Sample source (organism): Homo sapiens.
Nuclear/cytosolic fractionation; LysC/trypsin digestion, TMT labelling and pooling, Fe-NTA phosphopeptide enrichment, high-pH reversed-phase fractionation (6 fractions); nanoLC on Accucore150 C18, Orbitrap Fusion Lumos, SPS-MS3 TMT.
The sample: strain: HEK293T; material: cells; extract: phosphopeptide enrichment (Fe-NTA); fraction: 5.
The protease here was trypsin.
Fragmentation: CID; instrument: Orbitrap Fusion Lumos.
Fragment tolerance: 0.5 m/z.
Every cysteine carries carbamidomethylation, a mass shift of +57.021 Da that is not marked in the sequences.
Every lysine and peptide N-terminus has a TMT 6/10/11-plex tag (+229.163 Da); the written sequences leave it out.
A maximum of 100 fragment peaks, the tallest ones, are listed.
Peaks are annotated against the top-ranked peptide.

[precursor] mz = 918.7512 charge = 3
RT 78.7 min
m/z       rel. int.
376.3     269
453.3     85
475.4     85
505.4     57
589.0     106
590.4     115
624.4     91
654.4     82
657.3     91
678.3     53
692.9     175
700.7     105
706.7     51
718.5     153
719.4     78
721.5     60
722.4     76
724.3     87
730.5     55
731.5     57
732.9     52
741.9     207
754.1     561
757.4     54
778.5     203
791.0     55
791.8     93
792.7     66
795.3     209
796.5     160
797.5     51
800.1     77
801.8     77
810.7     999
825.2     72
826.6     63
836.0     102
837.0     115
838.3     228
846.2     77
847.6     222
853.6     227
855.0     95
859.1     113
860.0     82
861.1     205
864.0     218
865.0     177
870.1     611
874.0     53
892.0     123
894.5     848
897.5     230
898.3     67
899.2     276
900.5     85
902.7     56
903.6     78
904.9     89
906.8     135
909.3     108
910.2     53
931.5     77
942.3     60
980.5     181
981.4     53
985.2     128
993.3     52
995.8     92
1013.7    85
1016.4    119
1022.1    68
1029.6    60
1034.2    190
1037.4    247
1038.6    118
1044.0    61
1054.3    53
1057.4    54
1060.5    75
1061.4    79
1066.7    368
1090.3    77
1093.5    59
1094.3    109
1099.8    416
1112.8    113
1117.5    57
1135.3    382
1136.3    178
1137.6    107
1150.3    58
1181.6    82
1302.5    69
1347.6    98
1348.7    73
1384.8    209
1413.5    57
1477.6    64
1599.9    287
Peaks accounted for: y5 (624.4), y8 (909.3), y10 (1135.3), y16^2 (903.6), y18^2 (980.5), b5 (795.3), b7^2 (475.4), b9^2 (589.0), b10^2 (654.4), b11^2 (718.5), b12^2 (754.1), b13^2 (810.7), b14^2 (859.1), b21^3 (838.3), y10-98 (1037.4), y13^2 or b4 (724.3), b17^2 or y19^2 (1016.4), y8 M+1 (910.2), y10 M+1 (1136.3)
Top candidate: M(+15.99)LPHAPGVQMQAIPEDAVHEDS(+79.97)G
Match probability: 98%
Modifications: oxidation on M1 and phosphorylation on S22
Formula: C111[13C]4H182N30[15N]O41PS2
Precursor mass error: -2.7 ppm
Intensity explained: 28%
Bond coverage: 11 of 22
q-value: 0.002
Measured neutral mass: 2753.232 Da
Peptide ends: one end was not made by the enzyme
Order taken from the database: M1-A5, P6-G7, V8-Q9, D16-V18, H19-D21, S22-G23